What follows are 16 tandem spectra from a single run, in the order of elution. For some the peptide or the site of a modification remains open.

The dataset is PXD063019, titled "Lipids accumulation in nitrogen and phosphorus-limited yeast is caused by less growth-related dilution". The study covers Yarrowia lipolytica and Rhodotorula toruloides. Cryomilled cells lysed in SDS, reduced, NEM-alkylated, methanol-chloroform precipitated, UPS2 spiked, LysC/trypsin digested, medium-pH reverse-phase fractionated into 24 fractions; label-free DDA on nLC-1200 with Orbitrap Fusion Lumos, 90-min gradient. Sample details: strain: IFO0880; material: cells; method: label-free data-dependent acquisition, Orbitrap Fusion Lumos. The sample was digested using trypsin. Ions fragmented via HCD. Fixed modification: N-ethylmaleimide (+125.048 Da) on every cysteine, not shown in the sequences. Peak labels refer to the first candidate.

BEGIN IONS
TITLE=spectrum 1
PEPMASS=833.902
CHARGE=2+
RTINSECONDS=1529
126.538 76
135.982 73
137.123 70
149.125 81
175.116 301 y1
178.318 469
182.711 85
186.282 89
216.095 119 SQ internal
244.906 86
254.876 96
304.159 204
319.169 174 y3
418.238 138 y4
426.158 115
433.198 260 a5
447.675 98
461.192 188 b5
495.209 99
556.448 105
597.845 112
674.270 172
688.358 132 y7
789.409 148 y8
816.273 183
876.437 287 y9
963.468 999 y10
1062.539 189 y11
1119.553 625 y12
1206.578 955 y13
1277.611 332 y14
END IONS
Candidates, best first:
1) SSSQASGVSSTNGVVGSR (99%)
Formula: C64H111N23O29 | Bonds covered: 11 of 17

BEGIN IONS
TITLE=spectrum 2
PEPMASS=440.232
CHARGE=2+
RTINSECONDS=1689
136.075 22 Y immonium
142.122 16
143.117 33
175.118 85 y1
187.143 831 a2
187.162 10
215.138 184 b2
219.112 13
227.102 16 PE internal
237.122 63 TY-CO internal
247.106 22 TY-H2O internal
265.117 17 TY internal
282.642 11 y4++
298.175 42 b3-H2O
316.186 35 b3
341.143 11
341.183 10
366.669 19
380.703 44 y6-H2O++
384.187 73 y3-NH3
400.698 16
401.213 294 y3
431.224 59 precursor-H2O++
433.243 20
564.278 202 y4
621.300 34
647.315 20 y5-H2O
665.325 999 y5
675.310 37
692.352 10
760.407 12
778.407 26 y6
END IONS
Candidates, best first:
1) TLTYPER (99%)
Formula: C39H62N10O13 | Bonds covered: 5 of 6

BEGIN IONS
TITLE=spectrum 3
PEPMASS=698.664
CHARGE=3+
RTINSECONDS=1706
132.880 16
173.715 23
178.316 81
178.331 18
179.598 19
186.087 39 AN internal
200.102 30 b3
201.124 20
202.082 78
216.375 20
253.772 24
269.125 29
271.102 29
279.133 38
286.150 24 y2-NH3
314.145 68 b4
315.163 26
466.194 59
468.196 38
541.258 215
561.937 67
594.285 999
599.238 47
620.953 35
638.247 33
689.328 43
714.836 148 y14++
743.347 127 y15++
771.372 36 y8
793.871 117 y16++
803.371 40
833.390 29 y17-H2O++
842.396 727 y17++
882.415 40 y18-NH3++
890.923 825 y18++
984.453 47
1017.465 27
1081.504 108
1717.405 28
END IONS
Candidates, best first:
1) AGANPPTGPASMRDEGGAGPQR (90%)
Formula: C84H136N30O31S | Bonds covered: 7 of 21

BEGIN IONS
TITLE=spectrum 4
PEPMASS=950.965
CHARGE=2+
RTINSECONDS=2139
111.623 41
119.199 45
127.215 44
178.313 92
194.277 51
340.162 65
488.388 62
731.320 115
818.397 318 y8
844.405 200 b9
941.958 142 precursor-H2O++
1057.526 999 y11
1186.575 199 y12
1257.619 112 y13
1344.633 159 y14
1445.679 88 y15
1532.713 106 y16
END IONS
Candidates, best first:
1) LPASSTSAEPAAPADSVSSR (90%)
Formula: C78H129N23O32 | Bonds covered: 7 of 19

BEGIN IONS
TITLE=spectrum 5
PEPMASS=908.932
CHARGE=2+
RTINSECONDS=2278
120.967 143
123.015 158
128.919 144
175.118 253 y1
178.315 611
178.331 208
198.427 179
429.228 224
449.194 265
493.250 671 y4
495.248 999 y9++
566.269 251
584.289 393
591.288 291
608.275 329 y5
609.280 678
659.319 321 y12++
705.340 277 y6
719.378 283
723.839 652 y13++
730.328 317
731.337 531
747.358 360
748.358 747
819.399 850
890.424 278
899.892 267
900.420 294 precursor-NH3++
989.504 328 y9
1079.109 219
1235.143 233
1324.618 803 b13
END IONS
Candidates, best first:
1) ALADENVDAGRPDGFNR (90%)
Formula: C75H117N25O28 | Bonds covered: 7 of 16

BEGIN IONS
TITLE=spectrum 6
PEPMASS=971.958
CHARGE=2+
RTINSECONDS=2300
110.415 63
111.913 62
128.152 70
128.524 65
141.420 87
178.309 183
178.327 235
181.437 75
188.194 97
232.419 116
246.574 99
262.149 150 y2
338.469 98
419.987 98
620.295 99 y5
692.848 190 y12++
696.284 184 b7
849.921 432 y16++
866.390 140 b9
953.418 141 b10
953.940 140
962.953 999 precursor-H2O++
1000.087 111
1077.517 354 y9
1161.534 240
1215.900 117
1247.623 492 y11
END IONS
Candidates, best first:
1) EDIGSGHGLSEQIQTESR (90%)
Formula: C78H127N25O33 | Bonds covered: 7 of 17

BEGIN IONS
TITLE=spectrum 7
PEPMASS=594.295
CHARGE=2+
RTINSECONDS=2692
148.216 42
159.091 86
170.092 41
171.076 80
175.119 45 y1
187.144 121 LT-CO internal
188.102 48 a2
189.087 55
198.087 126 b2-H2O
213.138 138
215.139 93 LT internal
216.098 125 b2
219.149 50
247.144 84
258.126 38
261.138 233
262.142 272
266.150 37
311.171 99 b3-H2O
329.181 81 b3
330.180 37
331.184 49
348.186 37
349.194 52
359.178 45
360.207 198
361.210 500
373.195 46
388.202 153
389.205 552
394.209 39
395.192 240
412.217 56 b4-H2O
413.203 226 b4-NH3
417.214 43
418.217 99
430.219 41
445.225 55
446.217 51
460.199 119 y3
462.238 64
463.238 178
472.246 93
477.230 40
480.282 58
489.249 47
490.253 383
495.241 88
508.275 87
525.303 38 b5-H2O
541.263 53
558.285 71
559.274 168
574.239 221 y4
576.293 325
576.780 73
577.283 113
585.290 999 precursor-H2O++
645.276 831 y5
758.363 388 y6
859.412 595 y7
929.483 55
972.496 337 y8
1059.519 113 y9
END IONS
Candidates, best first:
1) QSLTIANGCR (99%)
Formula: C48H82N16O17S | Bonds covered: 8 of 9

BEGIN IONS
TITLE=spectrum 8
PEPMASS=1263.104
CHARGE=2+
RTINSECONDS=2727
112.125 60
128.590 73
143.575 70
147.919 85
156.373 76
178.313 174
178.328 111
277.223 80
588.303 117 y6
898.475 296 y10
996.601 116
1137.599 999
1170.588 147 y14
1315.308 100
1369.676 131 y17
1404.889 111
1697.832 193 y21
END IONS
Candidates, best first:
1) IVDWNAEGPSSGAAGGSAPAAAGQAGQK (60%)
2) none of these (40%)

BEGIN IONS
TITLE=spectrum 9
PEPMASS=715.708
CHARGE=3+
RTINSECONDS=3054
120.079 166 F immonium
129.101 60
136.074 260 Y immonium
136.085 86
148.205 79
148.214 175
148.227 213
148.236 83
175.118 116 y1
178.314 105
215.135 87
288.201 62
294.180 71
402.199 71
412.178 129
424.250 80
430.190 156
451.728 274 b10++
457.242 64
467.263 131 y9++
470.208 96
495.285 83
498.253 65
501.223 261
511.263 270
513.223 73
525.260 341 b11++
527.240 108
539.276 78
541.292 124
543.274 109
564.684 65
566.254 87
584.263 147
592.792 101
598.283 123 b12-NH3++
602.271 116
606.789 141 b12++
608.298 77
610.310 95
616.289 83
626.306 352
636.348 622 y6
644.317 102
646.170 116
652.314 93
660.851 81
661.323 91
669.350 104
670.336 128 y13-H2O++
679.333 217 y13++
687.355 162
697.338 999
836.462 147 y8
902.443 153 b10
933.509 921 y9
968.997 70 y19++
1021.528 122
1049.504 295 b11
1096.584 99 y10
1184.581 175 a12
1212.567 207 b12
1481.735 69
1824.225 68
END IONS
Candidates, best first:
1) AHGRPTPAGGFYPSLPGLGHR (90%)
Formula: C97H145N31O25 | Bonds covered: 8 of 20

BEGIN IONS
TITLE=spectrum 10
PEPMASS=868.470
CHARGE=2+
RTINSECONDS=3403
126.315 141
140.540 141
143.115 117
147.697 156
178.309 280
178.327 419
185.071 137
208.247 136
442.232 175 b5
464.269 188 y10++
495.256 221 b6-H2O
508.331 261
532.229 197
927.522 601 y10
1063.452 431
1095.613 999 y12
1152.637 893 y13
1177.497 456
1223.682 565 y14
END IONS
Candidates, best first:
1) EAAGLAAGPAPGSVQAALGK (90%)
Formula: C75H126N22O25 | Bonds covered: 5 of 19

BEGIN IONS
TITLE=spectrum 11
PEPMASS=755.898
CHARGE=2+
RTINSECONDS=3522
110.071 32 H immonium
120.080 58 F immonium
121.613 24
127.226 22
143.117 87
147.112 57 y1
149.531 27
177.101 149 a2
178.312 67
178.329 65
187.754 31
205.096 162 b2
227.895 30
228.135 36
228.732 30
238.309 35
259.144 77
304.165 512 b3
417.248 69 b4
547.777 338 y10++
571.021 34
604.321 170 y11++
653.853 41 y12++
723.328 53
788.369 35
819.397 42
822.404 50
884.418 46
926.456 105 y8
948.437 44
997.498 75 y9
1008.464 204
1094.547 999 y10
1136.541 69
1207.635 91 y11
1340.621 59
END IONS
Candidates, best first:
1) GFVLPAAVHDVEEK (90%)
Formula: C69H107N17O21 | Bonds covered: 6 of 13

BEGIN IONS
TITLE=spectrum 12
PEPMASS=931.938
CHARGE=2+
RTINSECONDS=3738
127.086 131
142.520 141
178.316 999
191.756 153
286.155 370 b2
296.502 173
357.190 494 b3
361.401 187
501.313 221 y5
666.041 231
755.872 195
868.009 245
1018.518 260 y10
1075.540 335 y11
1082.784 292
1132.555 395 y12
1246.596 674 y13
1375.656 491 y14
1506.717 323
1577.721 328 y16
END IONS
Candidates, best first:
1) VWAMENGGSTVDDALAAR (90%)
Formula: C78H123N23O28S | Bonds covered: 8 of 17

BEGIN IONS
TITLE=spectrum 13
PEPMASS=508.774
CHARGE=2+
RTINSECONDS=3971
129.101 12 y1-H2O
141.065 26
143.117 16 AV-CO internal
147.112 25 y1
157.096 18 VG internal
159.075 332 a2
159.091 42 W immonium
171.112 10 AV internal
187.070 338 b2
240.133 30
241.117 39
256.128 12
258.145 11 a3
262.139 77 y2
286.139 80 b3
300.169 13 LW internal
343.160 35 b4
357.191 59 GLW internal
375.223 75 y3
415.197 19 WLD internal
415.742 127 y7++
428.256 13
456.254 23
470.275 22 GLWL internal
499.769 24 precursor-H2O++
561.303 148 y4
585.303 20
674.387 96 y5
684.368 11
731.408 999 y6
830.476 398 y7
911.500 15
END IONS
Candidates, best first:
1) DAVGLWLDK (99%)
Formula: C47H73N11O14 | Bonds covered: 7 of 8

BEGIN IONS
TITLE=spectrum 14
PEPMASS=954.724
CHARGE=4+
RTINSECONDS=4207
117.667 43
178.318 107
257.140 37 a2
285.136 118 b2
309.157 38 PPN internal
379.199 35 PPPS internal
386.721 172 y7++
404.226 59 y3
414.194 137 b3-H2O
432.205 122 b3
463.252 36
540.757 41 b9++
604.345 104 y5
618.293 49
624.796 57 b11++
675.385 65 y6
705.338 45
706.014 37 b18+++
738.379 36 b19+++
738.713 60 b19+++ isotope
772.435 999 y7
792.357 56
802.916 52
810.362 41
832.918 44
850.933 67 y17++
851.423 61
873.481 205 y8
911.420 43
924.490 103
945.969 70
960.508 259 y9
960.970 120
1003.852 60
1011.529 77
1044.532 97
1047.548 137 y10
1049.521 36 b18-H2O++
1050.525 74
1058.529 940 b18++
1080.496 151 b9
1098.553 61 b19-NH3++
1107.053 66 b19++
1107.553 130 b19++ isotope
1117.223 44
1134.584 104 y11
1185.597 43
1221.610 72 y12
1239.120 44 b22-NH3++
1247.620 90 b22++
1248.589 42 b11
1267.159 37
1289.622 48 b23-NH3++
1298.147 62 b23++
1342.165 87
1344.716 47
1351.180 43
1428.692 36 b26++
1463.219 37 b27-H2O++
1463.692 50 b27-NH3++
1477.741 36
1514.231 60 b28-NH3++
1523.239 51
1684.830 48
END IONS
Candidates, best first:
1) HFFPNEPPNPALDWTRPVPPPSTSSSSTPASLQTR (99%)
Formula: C171H255N47O53 | Bonds covered: 16 of 34

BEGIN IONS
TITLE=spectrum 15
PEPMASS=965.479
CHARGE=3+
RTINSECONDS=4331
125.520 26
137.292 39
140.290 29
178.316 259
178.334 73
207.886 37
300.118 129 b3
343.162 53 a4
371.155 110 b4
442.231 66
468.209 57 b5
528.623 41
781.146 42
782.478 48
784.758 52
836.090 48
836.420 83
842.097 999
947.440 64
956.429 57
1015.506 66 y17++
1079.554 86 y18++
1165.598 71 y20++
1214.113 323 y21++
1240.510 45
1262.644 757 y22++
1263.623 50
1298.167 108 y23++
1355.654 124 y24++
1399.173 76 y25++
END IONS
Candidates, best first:
1) PSDAPPTAQSITNAIDLEHVDRDLYR (90%)
Formula: C124H196N36O44 | Bonds covered: 8 of 25

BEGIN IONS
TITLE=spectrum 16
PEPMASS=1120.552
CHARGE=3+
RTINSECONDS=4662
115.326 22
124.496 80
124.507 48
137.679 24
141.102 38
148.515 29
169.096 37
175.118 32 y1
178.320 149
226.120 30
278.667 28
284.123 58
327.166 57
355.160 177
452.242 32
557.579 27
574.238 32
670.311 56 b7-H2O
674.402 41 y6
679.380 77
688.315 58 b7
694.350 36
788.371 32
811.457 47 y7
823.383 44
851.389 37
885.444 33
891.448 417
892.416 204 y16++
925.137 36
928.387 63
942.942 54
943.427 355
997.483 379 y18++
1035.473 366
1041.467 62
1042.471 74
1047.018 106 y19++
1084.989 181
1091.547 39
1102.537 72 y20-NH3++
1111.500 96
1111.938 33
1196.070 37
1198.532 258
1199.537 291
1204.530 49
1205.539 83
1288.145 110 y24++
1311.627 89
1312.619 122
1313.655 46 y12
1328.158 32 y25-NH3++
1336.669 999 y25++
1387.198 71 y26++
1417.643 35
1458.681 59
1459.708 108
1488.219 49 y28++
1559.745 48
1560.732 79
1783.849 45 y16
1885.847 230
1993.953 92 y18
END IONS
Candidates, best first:
1) ELAASDTPPSGLQVPLPDEESQESAHALMLAR (90%)
Formula: C143H231N39O52S | Bonds covered: 11 of 31
Probably co-isolated: APGEPCTFIYPDEVEQYR (2+, m/z 1120.00): 169.096 b2; 226.120 b3; 355.160 b4; 694.350 y5; 928.387 b8; 1035.473 y8; 1041.467 b9; 1198.532 y9; 1204.530 b10; 1311.627 y10; 1458.681 y11; 1559.745 y12